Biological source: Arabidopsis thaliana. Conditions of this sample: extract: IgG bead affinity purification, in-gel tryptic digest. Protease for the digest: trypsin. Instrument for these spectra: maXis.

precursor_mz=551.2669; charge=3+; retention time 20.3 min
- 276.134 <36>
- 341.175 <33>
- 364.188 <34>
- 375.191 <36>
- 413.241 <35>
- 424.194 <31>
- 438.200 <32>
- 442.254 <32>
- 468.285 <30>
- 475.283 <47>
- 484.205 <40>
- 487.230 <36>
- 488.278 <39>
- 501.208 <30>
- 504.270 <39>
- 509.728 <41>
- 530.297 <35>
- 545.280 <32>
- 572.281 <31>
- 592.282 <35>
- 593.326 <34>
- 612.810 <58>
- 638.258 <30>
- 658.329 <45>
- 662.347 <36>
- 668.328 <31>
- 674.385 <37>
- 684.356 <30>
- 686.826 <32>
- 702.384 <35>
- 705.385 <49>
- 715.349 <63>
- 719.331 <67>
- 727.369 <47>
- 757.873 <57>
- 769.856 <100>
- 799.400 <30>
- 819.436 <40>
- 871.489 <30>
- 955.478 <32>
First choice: LTNAHC[Carbamidomethyl]VEHDTQVK [probable]
Formula: C68H110N22O24S
Mass error: +0.3 ppm
Intensity explained: 23%
Cleavages seen: 5 of 13
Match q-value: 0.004
Residues whose order the peaks leave open: N3-C6, V7-E8, H9-D10, T11-K14
Peak assignments: 364.188 y6²⁺, 424.194 internal-TNAH, 475.283 y4, 719.331 y12²⁺, 727.369 y6, 769.856 y13²⁺, 955.478 y8